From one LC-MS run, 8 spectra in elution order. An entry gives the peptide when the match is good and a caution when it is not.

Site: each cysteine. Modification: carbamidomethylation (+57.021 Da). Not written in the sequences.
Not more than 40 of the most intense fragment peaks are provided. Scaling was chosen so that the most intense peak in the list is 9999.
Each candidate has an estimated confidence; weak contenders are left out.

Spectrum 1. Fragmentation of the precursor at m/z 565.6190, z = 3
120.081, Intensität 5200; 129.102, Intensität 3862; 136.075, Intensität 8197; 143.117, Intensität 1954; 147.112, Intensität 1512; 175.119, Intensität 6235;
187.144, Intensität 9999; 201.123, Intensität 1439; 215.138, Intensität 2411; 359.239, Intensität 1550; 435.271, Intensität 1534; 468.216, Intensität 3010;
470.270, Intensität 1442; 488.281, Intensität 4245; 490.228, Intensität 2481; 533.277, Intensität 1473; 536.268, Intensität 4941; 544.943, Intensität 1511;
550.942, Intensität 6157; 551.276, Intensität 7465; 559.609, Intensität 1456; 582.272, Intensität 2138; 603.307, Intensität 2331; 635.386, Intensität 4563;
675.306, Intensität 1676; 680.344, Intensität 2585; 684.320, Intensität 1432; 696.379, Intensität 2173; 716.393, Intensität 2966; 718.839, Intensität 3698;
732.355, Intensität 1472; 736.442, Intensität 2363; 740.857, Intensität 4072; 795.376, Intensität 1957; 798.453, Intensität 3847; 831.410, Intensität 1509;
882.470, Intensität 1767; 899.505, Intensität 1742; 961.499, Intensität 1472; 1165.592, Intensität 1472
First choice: TIIFITHDLDEALR plus a calcium ion in place of two protons (+37.947 Da), site not determined (0.90)
Observed mass: 1693.835 Da
Peak identities:
120.081, Intensität 5200 "imm F"; 129.102, Intensität 3862 "?"; 136.075, Intensität 8197 "?"; 143.117, Intensität 1954 "?"; 147.112, Intensität 1512 "?"; 175.119, Intensität 6235 "y1";
187.144, Intensität 9999 "a2"; 201.123, Intensität 1439 "?"; 215.138, Intensität 2411 "b2"; 359.239, Intensität 1550 "y3"; 435.271, Intensität 1534 "?"; 468.216, Intensität 3010 "?";
470.270, Intensität 1442 "y4-H2O"; 488.281, Intensität 4245 "y4"; 490.228, Intensität 2481 "b8++"; 533.277, Intensität 1473 "?"; 536.268, Intensität 4941 "?"; 544.943, Intensität 1511 "?";
550.942, Intensität 6157 "?"; 551.276, Intensität 7465 "?"; 559.609, Intensität 1456 "p-H2O+++"; 582.272, Intensität 2138 "?"; 603.307, Intensität 2331 "y5"; 635.386, Intensität 4563 "?";
675.306, Intensität 1676 "y11-H2O++"; 680.344, Intensität 2585 "?"; 684.320, Intensität 1432 "y11++"; 696.379, Intensität 2173 "?"; 716.393, Intensität 2966 "y6"; 718.839, Intensität 3698 "?";
732.355, Intensität 1472 "?"; 736.442, Intensität 2363 "?"; 740.857, Intensität 4072 "y12++"; 795.376, Intensität 1957 "?"; 798.453, Intensität 3847 "?"; 831.410, Intensität 1509 "?";
882.470, Intensität 1767 "?"; 899.505, Intensität 1742 "?"; 961.499, Intensität 1472 "?"; 1165.592, Intensität 1472 "?"

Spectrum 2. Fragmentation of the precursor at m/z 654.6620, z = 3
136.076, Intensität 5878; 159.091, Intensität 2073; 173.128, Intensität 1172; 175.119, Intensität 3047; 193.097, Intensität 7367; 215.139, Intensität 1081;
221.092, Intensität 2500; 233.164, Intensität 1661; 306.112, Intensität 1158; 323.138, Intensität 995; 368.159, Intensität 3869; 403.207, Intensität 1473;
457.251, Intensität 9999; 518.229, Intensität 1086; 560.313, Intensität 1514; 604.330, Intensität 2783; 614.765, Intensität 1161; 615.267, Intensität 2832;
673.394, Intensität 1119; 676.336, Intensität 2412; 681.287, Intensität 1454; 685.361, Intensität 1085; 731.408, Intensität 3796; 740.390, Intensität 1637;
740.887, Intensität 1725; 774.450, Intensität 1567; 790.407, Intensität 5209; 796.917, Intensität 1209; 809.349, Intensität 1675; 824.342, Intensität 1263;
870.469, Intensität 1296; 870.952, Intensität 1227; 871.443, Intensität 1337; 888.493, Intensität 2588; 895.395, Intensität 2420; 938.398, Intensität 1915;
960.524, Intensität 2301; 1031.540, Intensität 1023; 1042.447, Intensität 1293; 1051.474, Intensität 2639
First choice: GYFIKPTIFADLDPNAR and an aluminium ion in place of three protons (+23.958 Da), position not fixed by the fragments (0.90)
Observed mass: 1960.964 Da
Peak identities:
136.076, Intensität 5878 "imm Y"; 159.091, Intensität 2073 "?"; 173.128, Intensität 1172 "?"; 175.119, Intensität 3047 "y1"; 193.097, Intensität 7367 "a2"; 215.139, Intensität 1081 "internal-TI";
221.092, Intensität 2500 "b2"; 233.164, Intensität 1661 "?"; 306.112, Intensität 1158 "?"; 323.138, Intensität 995 "?"; 368.159, Intensität 3869 "b3"; 403.207, Intensität 1473 "?";
457.251, Intensität 9999 "y4"; 518.229, Intensität 1086 "?"; 560.313, Intensität 1514 "?"; 604.330, Intensität 2783 "?"; 614.765, Intensität 1161 "?"; 615.267, Intensität 2832 "?";
673.394, Intensität 1119 "?"; 676.336, Intensität 2412 "?"; 681.287, Intensität 1454 "?"; 685.361, Intensität 1085 "y6"; 731.408, Intensität 3796 "?"; 740.390, Intensität 1637 "?";
740.887, Intensität 1725 "?"; 774.450, Intensität 1567 "?"; 790.407, Intensität 5209 "b7-NH3"; 796.917, Intensität 1209 "?"; 809.349, Intensität 1675 "?"; 824.342, Intensität 1263 "y7";
870.469, Intensität 1296 "?"; 870.952, Intensität 1227 "?"; 871.443, Intensität 1337 "y15++"; 888.493, Intensität 2588 "?"; 895.395, Intensität 2420 "?"; 938.398, Intensität 1915 "?";
960.524, Intensität 2301 "?"; 1031.540, Intensität 1023 "?"; 1042.447, Intensität 1293 "y9"; 1051.474, Intensität 2639 "?"

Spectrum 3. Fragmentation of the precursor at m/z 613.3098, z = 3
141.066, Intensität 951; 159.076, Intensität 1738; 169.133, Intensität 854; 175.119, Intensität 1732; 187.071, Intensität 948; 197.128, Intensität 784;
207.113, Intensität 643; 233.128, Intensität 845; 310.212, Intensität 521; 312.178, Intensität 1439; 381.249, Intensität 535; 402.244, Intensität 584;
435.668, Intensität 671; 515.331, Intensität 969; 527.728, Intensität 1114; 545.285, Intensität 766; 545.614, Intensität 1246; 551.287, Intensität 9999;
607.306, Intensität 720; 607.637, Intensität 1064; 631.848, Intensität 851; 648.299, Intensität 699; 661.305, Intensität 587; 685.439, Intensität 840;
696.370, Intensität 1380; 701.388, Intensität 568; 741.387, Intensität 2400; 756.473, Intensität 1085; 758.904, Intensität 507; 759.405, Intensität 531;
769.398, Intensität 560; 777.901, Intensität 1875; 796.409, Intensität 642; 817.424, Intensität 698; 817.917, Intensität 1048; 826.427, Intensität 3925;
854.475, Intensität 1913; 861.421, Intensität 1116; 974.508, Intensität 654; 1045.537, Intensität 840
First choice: GEPYEGQVAIAAVILNR + a calcium ion in place of two protons (+37.947 Da) (site open) (0.90)
Observed mass: 1836.908 Da
Peak identities:
141.066, Intensität 951 "?"; 159.076, Intensität 1738 "a2"; 169.133, Intensität 854 "?"; 175.119, Intensität 1732 "y1"; 187.071, Intensität 948 "b2"; 197.128, Intensität 784 "?";
207.113, Intensität 643 "?"; 233.128, Intensität 845 "?"; 310.212, Intensität 521 "?"; 312.178, Intensität 1439 "?"; 381.249, Intensität 535 "?"; 402.244, Intensität 584 "y3";
435.668, Intensität 671 "?"; 515.331, Intensität 969 "y4"; 527.728, Intensität 1114 "?"; 545.285, Intensität 766 "?"; 545.614, Intensität 1246 "?"; 551.287, Intensität 9999 "y15+++";
607.306, Intensität 720 "p-H2O+++"; 607.637, Intensität 1064 "p-NH3+++"; 631.848, Intensität 851 "?"; 648.299, Intensität 699 "?"; 661.305, Intensität 587 "?"; 685.439, Intensität 840 "y6";
696.370, Intensität 1380 "y13++"; 701.388, Intensität 568 "?"; 741.387, Intensität 2400 "?"; 756.473, Intensität 1085 "y7"; 758.904, Intensität 507 "?"; 759.405, Intensität 531 "?";
769.398, Intensität 560 "?"; 777.901, Intensität 1875 "y14++"; 796.409, Intensität 642 "?"; 817.424, Intensität 698 "y15-H2O++"; 817.917, Intensität 1048 "y15-NH3++"; 826.427, Intensität 3925 "y15++";
854.475, Intensität 1913 "?"; 861.421, Intensität 1116 "?"; 974.508, Intensität 654 "?"; 1045.537, Intensität 840 "?"

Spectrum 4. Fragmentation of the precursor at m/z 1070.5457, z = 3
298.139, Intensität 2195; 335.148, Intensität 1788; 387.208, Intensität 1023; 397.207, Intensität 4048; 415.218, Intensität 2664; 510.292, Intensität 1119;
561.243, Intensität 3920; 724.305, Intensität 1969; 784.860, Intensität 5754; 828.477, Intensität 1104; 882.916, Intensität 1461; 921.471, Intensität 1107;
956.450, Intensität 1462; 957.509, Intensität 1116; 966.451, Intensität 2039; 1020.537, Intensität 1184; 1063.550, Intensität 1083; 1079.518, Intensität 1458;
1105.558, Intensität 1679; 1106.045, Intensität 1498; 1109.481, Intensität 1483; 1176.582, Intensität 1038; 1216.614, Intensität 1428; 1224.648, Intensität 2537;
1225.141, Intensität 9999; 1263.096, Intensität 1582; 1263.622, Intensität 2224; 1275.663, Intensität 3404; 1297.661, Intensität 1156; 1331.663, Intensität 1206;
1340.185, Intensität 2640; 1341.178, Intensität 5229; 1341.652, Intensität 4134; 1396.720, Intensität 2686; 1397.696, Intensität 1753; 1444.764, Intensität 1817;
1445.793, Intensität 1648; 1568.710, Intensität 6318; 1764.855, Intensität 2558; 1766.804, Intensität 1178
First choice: ALETLGVEWGKLFPVPNYDINKYPECR as its M+1 isotope (0.90)
Bond coverage: 12 of 26
Observed mass: 3208.615 Da (M+1 peak)
Order not fixed by the main ion series: A1-T4, G6-V7, E8-W9, G10-L12, P14-V15, P16-D19, N21-K22, P24-E25, C26-R27
Peak identities:
298.139, Intensität 2195 "?"; 335.148, Intensität 1788 "y2"; 387.208, Intensität 1023 "?"; 397.207, Intensität 4048 "b4-H2O"; 415.218, Intensität 2664 "b4"; 510.292, Intensität 1119 "b5-H2O";
561.243, Intensität 3920 "y4"; 724.305, Intensität 1969 "y5"; 784.860, Intensität 5754 "y12++"; 828.477, Intensität 1104 "?"; 882.916, Intensität 1461 "y14++"; 921.471, Intensität 1107 "?";
956.450, Intensität 1462 "y15++"; 957.509, Intensität 1116 "?"; 966.451, Intensität 2039 "y7"; 1020.537, Intensität 1184 "?"; 1063.550, Intensität 1083 "?"; 1079.518, Intensität 1458 "y8";
1105.558, Intensität 1679 "y18++"; 1106.045, Intensität 1498 "?"; 1109.481, Intensität 1483 "?"; 1176.582, Intensität 1038 "?"; 1216.614, Intensität 1428 "?"; 1224.648, Intensität 2537 "?";
1225.141, Intensität 9999 "?"; 1263.096, Intensität 1582 "y20++"; 1263.622, Intensität 2224 "?"; 1275.663, Intensität 3404 "?"; 1297.661, Intensität 1156 "?"; 1331.663, Intensität 1206 "?";
1340.185, Intensität 2640 "?"; 1341.178, Intensität 5229 "y22++"; 1341.652, Intensität 4134 "?"; 1396.720, Intensität 2686 "?"; 1397.696, Intensität 1753 "y23++"; 1444.764, Intensität 1817 "b13";
1445.793, Intensität 1648 "?"; 1568.710, Intensität 6318 "y12"; 1764.855, Intensität 2558 "y14"; 1766.804, Intensität 1178 "?"

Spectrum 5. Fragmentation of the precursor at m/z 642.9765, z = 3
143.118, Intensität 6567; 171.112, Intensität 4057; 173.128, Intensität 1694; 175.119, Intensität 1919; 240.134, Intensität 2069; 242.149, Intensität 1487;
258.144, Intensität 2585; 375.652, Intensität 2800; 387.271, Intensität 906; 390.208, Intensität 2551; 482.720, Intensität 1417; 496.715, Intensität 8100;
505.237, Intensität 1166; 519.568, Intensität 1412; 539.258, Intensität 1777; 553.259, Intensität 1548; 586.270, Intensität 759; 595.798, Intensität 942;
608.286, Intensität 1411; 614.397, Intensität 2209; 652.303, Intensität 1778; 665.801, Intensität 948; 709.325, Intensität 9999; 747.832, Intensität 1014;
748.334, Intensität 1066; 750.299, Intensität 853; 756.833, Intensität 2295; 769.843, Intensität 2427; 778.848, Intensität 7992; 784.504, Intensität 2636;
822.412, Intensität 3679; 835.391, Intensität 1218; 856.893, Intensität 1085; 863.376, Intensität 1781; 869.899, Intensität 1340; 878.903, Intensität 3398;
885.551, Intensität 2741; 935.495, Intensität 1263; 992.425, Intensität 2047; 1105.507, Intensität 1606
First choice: GLSIPEDLEIIGFDNTR + a calcium ion in place of two protons (+37.947 Da) (site open) (0.90)
Observed mass: 1925.908 Da
Peak identities:
143.118, Intensität 6567 "a2"; 171.112, Intensität 4057 "b2"; 173.128, Intensität 1694 "?"; 175.119, Intensität 1919 "y1"; 240.134, Intensität 2069 "b3-H2O"; 242.149, Intensität 1487 "?";
258.144, Intensität 2585 "b3"; 375.652, Intensität 2800 "?"; 387.271, Intensität 906 "?"; 390.208, Intensität 2551 "y3"; 482.720, Intensität 1417 "?"; 496.715, Intensität 8100 "?";
505.237, Intensität 1166 "y4"; 519.568, Intensität 1412 "?"; 539.258, Intensität 1777 "?"; 553.259, Intensität 1548 "?"; 586.270, Intensität 759 "y15+++"; 595.798, Intensität 942 "?";
608.286, Intensität 1411 "?"; 614.397, Intensität 2209 "?"; 652.303, Intensität 1778 "y5"; 665.801, Intensität 948 "?"; 709.325, Intensität 9999 "y6"; 747.832, Intensität 1014 "?";
748.334, Intensität 1066 "?"; 750.299, Intensität 853 "b7"; 756.833, Intensität 2295 "?"; 769.843, Intensität 2427 "y13-H2O++"; 778.848, Intensität 7992 "y13++"; 784.504, Intensität 2636 "?";
822.412, Intensität 3679 "y7"; 835.391, Intensität 1218 "y14++"; 856.893, Intensität 1085 "?"; 863.376, Intensität 1781 "b8"; 869.899, Intensität 1340 "y15-H2O++"; 878.903, Intensität 3398 "y15++";
885.551, Intensität 2741 "?"; 935.495, Intensität 1263 "y8"; 992.425, Intensität 2047 "b9"; 1105.507, Intensität 1606 "b10"

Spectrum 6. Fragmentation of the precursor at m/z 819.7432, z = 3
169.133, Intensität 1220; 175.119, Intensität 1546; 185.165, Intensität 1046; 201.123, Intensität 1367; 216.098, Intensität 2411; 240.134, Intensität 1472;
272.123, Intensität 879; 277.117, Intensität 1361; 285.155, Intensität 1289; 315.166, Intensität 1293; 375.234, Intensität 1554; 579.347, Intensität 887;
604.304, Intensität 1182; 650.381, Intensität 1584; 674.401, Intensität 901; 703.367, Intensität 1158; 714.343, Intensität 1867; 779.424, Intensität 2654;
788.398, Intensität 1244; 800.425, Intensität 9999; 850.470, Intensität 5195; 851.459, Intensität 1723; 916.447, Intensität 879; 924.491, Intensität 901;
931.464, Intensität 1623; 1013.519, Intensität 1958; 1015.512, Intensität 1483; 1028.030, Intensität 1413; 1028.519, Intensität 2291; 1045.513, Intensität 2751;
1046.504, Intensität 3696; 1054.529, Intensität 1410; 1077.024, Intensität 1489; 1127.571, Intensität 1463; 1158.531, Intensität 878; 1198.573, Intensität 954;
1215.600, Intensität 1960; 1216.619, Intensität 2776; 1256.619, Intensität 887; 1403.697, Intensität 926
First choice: EKAPN[Deamidated]ATVLEFENYAEAFTALK (0.80)
Observed mass: 2456.208 Da
Peak identities:
169.133, Intensität 1220 "?"; 175.119, Intensität 1546 "?"; 185.165, Intensität 1046 "?"; 201.123, Intensität 1367 "?"; 216.098, Intensität 2411 "?"; 240.134, Intensität 1472 "b2-H2O";
272.123, Intensität 879 "internal-AEA"; 277.117, Intensität 1361 "?"; 285.155, Intensität 1289 "?"; 315.166, Intensität 1293 "?"; 375.234, Intensität 1554 "?"; 579.347, Intensität 887 "y5";
604.304, Intensität 1182 "?"; 650.381, Intensität 1584 "y6"; 674.401, Intensität 901 "?"; 703.367, Intensität 1158 "?"; 714.343, Intensität 1867 "b13-NH3++"; 779.424, Intensität 2654 "y7";
788.398, Intensität 1244 "?"; 800.425, Intensität 9999 "?"; 850.470, Intensität 5195 "y8"; 851.459, Intensität 1723 "?"; 916.447, Intensität 879 "?"; 924.491, Intensität 901 "?";
931.464, Intensität 1623 "?"; 1013.519, Intensität 1958 "y9"; 1015.512, Intensität 1483 "?"; 1028.030, Intensität 1413 "?"; 1028.519, Intensität 2291 "?"; 1045.513, Intensität 2751 "?";
1046.504, Intensität 3696 "?"; 1054.529, Intensität 1410 "b10"; 1077.024, Intensität 1489 "?"; 1127.571, Intensität 1463 "y10"; 1158.531, Intensität 878 "?"; 1198.573, Intensität 954 "?";
1215.600, Intensität 1960 "?"; 1216.619, Intensität 2776 "?"; 1256.619, Intensität 887 "y11"; 1403.697, Intensität 926 "y12"

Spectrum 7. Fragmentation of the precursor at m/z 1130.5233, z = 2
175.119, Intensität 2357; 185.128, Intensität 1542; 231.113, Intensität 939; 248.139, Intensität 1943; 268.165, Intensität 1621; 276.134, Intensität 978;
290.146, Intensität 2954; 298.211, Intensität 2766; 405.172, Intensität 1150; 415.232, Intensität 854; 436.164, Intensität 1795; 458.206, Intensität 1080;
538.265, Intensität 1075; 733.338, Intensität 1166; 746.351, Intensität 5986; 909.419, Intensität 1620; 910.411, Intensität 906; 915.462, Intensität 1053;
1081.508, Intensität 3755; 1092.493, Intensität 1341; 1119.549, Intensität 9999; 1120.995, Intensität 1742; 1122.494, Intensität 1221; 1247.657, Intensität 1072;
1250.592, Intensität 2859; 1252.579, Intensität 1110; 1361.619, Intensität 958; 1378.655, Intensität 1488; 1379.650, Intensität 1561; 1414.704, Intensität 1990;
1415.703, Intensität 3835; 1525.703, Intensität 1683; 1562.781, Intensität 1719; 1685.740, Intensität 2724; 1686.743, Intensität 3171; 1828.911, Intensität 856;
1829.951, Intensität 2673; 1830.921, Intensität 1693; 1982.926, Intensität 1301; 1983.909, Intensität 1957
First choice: QFPSICFQMPLYPMIDDR as its M+2 isotope (0.90)
Bond coverage: 11 of 17
Observed mass: 2259.032 Da (M+2 peak)
Order not fixed by the main ion series: Q1-F2, P3-I5, P10-L11, P13-I15
Peak identities:
175.119, Intensität 2357 "y1"; 185.128, Intensität 1542 "?"; 231.113, Intensität 939 "?"; 248.139, Intensität 1943 "a2"; 268.165, Intensität 1621 "?"; 276.134, Intensität 978 "b2";
290.146, Intensität 2954 "y2"; 298.211, Intensität 2766 "?"; 405.172, Intensität 1150 "y3"; 415.232, Intensität 854 "?"; 436.164, Intensität 1795 "internal-CFQ"; 458.206, Intensität 1080 "internal-PSIC";
538.265, Intensität 1075 "?"; 733.338, Intensität 1166 "b6"; 746.351, Intensität 5986 "y6"; 909.419, Intensität 1620 "y7"; 910.411, Intensität 906 "?"; 915.462, Intensität 1053 "?";
1081.508, Intensität 3755 "?"; 1092.493, Intensität 1341 "?"; 1119.549, Intensität 9999 "y9"; 1120.995, Intensität 1742 "?"; 1122.494, Intensität 1221 "?"; 1247.657, Intensität 1072 "?";
1250.592, Intensität 2859 "y10"; 1252.579, Intensität 1110 "?"; 1361.619, Intensität 958 "y11-NH3"; 1378.655, Intensität 1488 "y11"; 1379.650, Intensität 1561 "y11 13C"; 1414.704, Intensität 1990 "?";
1415.703, Intensität 3835 "?"; 1525.703, Intensität 1683 "y12"; 1562.781, Intensität 1719 "?"; 1685.740, Intensität 2724 "y13"; 1686.743, Intensität 3171 "y13 13C"; 1828.911, Intensität 856 "?";
1829.951, Intensität 2673 "?"; 1830.921, Intensität 1693 "?"; 1982.926, Intensität 1301 "y16"; 1983.909, Intensität 1957 "?"

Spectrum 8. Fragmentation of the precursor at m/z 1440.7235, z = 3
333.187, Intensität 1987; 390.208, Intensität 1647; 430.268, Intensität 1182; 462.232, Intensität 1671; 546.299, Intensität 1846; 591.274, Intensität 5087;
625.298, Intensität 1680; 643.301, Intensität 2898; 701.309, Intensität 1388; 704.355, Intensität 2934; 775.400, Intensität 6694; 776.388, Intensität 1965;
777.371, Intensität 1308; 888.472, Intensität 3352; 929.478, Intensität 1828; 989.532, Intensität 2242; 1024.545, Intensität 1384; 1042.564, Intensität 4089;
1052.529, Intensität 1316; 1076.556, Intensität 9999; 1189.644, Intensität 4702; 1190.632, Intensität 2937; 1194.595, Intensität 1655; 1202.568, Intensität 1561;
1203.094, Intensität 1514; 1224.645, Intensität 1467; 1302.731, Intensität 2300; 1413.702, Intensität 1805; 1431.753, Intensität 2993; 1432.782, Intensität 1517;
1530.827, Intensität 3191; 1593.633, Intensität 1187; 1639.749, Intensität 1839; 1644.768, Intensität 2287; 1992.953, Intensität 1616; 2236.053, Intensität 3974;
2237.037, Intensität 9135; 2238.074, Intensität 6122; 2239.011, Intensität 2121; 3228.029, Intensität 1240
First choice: TTDVTGIIQLPEGVEMVM[Oxidation]PGDNTEMIVELISTIAIEEGTR as its M+2 isotope (0.45); else TTDVTGIIQLPEGVEM[Oxidation]VMPGDNTEMIVELISTIAIEEGTR as its M+2 isotope (0.40)
Observed mass: 4319.149 Da (M+2 peak)
Peak identities, taking the likeliest candidate:
333.187, Intensität 1987 "y3"; 390.208, Intensität 1647 "?"; 430.268, Intensität 1182 "?"; 462.232, Intensität 1671 "y4"; 546.299, Intensität 1846 "?"; 591.274, Intensität 5087 "y5";
625.298, Intensität 1680 "?"; 643.301, Intensität 2898 "?"; 701.309, Intensität 1388 "?"; 704.355, Intensität 2934 "y6"; 775.400, Intensität 6694 "y7"; 776.388, Intensität 1965 "?";
777.371, Intensität 1308 "?"; 888.472, Intensität 3352 "y8"; 929.478, Intensität 1828 "b9"; 989.532, Intensität 2242 "y9"; 1024.545, Intensität 1384 "?"; 1042.564, Intensität 4089 "b10";
1052.529, Intensität 1316 "?"; 1076.556, Intensität 9999 "y10"; 1189.644, Intensität 4702 "y11"; 1190.632, Intensität 2937 "?"; 1194.595, Intensität 1655 "y22++"; 1202.568, Intensität 1561 "?";
1203.094, Intensität 1514 "?"; 1224.645, Intensität 1467 "?"; 1302.731, Intensität 2300 "y12"; 1413.702, Intensität 1805 "?"; 1431.753, Intensität 2993 "y13"; 1432.782, Intensität 1517 "?";
1530.827, Intensität 3191 "y14"; 1593.633, Intensität 1187 "?"; 1639.749, Intensität 1839 "?"; 1644.768, Intensität 2287 "?"; 1992.953, Intensität 1616 "?"; 2236.053, Intensität 3974 "?";
2237.037, Intensität 9135 "?"; 2238.074, Intensität 6122 "?"; 2239.011, Intensität 2121 "?"; 3228.029, Intensität 1240 "?"

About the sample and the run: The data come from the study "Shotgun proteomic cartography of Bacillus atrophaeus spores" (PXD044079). The sample under study is from Bacillus atrophaeus ATCC 9372. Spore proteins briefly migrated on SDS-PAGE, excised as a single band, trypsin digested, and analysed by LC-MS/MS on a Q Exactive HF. Recorded for this sample: strain: ATCC 9372; material: spores; extract: SDS-PAGE single band, trypsin digest. Cleavage enzyme: trypsin. The experiment used Q Exactive HF as its mass spectrometer.